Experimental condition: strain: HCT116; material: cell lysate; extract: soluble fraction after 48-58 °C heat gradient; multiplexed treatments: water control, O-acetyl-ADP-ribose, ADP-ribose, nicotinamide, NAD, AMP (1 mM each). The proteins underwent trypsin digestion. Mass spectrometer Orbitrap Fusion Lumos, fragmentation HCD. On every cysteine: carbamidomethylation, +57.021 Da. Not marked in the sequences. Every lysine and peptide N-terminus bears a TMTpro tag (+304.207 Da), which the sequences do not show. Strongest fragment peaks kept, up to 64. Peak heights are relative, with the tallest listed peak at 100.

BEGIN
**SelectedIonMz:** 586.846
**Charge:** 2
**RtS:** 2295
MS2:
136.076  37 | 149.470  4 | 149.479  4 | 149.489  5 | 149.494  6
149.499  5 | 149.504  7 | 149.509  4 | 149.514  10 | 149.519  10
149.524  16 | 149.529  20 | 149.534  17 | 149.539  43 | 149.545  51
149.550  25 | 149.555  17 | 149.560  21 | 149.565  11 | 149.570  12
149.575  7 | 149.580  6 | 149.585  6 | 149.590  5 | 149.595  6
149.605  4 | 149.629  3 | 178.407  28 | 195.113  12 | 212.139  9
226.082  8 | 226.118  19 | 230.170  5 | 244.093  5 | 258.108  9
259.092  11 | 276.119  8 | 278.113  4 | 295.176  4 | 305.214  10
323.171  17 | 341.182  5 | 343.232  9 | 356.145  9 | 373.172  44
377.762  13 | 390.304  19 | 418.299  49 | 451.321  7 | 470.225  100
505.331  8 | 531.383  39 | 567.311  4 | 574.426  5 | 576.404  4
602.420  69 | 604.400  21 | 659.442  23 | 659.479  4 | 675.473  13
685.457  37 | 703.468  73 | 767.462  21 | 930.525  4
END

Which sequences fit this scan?
1. ILATPPQE (99%)

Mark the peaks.
195.113 is internal-PP; 226.118 is internal-PQ; 258.108 is y2-H2O+; 259.092 is y2-NH3+; 276.119 is y2+; 305.214 is whole tag; 323.171 is internal-PPQ; 356.145 is y3-NH3+; 373.172 is y3+; 390.304 is a1+; 418.299 is b1+; 470.225 is y4+; 531.383 is b2+; 574.426 is a3+; 602.420 is b3+; 675.473 is a4+; 685.457 is b4-H2O+; 703.468 is b4+

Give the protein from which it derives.
Transketolase (TKT, P29401), residues 284 to 291.

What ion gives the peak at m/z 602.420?
The peak at m/z 602.420 is the ion b3+, which here means the first 3 residues (ILA), charge 1+.